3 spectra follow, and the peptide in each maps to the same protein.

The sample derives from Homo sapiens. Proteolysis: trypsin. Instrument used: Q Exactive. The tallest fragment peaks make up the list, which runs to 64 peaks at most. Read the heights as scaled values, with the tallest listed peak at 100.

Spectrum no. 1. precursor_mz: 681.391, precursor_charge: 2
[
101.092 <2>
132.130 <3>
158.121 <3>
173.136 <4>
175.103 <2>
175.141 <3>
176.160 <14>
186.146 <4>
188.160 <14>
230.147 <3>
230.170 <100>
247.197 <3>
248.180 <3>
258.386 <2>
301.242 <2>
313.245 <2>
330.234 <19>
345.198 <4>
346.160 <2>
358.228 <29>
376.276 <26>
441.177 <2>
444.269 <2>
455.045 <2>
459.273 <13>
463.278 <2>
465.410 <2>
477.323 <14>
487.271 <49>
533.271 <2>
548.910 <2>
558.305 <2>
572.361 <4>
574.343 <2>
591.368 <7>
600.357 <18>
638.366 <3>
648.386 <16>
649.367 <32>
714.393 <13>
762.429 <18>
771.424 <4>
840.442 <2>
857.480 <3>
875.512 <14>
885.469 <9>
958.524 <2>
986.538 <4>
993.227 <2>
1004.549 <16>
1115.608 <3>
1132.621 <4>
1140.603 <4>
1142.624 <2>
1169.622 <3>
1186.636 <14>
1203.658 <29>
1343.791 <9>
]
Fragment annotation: y1 at 376.276, y2 at 477.323, y3 at 591.368, y4 at 648.386, y5 at 762.429, y6 at 875.512, y7 at 1004.549, b1 at 358.228, b2 at 487.271, b3 at 600.357, b4 at 714.393, b5 at 771.424, b6 at 885.469, y3-NH3 at 574.343, y7-H2O at 986.538, a1 at 330.234, a2 at 459.273, a3 at 572.361, cleaved tag at 230.170
Proposed sequence: [TMT6plex]-QELNGNTK[TMT6plex] [secure, 99%]

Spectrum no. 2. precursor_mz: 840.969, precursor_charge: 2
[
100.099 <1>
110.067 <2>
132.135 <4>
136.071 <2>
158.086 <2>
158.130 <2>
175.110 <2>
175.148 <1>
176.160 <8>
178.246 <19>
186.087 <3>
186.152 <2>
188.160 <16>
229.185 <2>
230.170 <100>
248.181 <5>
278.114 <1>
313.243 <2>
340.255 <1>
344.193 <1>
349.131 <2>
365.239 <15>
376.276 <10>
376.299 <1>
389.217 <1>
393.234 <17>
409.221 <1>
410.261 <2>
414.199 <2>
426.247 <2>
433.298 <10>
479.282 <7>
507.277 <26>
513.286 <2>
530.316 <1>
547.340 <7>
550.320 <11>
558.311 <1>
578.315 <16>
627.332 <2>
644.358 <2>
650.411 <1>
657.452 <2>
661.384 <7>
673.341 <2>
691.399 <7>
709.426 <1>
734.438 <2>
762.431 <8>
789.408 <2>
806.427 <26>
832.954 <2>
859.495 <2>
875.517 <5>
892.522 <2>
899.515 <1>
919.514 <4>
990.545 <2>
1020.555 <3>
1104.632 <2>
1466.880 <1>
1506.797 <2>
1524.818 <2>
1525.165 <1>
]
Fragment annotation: y1 at 376.276, y2 at 433.298, y3 at 547.340, y4 at 661.384, y5 at 762.431, y6 at 875.517, y7 at 990.545, b1 at 393.234, b2 at 507.277, b3 at 578.315, b4 at 691.399, b5 at 806.427, b6 at 919.514, b7 at 1020.555, y3-NH3 at 530.316, y4-NH3 at 644.358, a1 at 365.239, a2 at 479.282, a3 at 550.320, internal-NA at 186.087, internal-NALD at 414.199, cleaved tag at 230.170
Proposed sequence: [TMT6plex]-YNALDLTNNGK[TMT6plex] [secure, 99%]

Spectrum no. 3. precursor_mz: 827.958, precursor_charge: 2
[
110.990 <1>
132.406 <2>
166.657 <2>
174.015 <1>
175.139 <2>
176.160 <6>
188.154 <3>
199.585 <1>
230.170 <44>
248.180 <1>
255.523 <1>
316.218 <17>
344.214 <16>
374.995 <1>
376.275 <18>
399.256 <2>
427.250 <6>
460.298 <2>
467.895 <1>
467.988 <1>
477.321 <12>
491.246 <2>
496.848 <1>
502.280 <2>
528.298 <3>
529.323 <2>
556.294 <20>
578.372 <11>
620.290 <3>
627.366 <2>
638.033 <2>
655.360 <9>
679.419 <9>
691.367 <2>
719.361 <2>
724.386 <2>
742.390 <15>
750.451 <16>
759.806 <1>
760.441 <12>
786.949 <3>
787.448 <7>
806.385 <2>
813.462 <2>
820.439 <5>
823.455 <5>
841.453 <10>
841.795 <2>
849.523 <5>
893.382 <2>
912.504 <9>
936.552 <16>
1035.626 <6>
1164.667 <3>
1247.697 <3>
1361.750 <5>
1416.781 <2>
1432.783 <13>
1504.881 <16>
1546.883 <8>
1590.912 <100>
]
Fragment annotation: y1 at 376.275, y2 at 477.321, y3 at 578.372, y4 at 679.419, y5 at 750.451, y6 at 849.523, y7 at 936.552, y8 at 1035.626, y9 at 1164.667, b1 at 344.214, b2 at 491.246, b3 at 620.290, b4 at 719.361, b5 at 806.385, y2-NH3 at 460.298, y10-CH4SO at 1247.697, b2-CH4SO at 427.250, b3-CH4SO at 556.294, b4-CH4SO at 655.360, b5-CH4SO at 742.390, a1 at 316.218, a4 at 691.367, cleaved tag at 230.170
Proposed sequence: [TMT6plex]-NM[Oxidation]EVSVATTTK[TMT6plex] [secure, 99%]

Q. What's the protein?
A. Apolipoprotein B-100 (APOB, P04114).